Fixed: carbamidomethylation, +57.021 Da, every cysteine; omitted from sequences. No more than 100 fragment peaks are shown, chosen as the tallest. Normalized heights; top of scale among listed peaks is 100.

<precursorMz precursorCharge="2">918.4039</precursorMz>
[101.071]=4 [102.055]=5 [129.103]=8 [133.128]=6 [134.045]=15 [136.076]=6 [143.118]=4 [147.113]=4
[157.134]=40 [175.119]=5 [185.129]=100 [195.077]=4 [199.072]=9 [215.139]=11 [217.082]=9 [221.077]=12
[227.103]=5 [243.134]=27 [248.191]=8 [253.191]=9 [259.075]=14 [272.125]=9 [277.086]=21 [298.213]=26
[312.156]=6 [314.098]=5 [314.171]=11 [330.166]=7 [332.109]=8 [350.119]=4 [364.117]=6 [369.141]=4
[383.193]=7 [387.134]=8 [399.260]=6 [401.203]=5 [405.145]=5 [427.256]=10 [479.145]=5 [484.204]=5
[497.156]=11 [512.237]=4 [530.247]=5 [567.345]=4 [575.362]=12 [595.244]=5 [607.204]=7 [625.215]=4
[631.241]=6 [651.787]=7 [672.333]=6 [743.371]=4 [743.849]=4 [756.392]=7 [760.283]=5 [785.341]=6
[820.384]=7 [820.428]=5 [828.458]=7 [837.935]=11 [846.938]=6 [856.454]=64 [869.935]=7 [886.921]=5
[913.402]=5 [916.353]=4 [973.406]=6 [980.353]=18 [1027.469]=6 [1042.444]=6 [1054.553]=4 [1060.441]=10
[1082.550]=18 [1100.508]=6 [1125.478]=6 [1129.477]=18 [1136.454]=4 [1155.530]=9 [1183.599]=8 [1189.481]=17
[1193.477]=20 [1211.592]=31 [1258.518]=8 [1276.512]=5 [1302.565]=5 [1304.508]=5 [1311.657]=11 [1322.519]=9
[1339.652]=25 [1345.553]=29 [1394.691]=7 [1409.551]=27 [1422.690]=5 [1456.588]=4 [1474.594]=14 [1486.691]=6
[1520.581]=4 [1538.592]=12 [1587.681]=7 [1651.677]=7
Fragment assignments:
134.045	y1
221.077	y2
350.119	y3
497.156	y4
625.215	y5
980.353	y8
1136.454	y9
1193.477	y10
1322.519	y11
1409.551	y12
1538.592	y13
1651.677	y14
185.129	b2
298.213	b3
427.256	b4
856.454	b8
1082.550	b10
1211.592	b11
1339.652	b12
1486.691	b13
743.849	b13++
332.109	y3-H2O
479.145	y4-H2O
607.204	y5-H2O
916.353	y8-CH4SO
1129.477	y10-CH4SO
1258.518	y11-CH4SO
1304.508	y11-H2O
1345.553	y12-CH4SO
1474.594	y13-CH4SO
1520.581	y13-H2O
1587.681	y14-CH4SO
1422.690	b13-CH4SO
157.134	a2
399.260	a4
828.458	a8
1054.553	a10
1183.599	a11
1311.657	a12
199.072	internal ES-H2O
215.139	internal LE-CO
217.082	internal ES
227.103	internal PE
243.134	internal LE
259.075	internal M[Oxidation]E-H2O
277.086	internal M[Oxidation]E
312.156	internal LES-H2O
314.171	internal ALE
330.166	internal LES
364.117	internal M[Oxidation]ES
387.134	internal EQM[Oxidation]-H2O
401.203	internal ALES
405.145	internal EQM[Oxidation]
484.204	internal PEEQ
631.241	internal PEEQM[Oxidation]
760.283	internal PEEQM[Oxidation]E
101.071	imm Q
102.055	imm E
ID: IALESEGRPEEQM[Oxidation]ESD, probability 99%
PTMs: oxidation on M13
Molecular formula: C73H118N20O33S
Calculated mass: 1834.7891 Da
Matched intensity: 74%
Species: Homo sapiens
Neutral mass: 1834.793 Da
Residues the ladder does not order: I1-A2, P9-E10

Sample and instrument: Source species: Homo sapiens. Recorded for this sample: material: T lymphocyte nuclei; silac mix: resting vs IL-2 stimulated 5 min. Precursors were fragmented using HCD.